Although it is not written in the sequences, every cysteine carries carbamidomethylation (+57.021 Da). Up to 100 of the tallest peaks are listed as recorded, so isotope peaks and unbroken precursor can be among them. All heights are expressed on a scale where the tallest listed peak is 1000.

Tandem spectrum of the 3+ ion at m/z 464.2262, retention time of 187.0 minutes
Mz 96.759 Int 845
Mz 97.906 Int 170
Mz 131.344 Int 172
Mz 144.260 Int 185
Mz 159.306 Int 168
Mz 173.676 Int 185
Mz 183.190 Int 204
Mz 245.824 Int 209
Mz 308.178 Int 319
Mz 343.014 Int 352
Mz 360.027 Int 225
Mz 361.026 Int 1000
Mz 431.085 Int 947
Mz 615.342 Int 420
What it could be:
1) M(ox)GPSSAASAPTGNVK (confidence 0.60)
Peak identities:
mz,ion
615.342,y6
308.178,y6++

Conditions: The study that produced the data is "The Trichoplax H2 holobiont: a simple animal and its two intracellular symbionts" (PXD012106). The sample was obtained from Trichoplax sp. H2. Sample conditions: material: whole animals. The proteins had been digested by trypsin. Acquired on Q Exactive with HCD.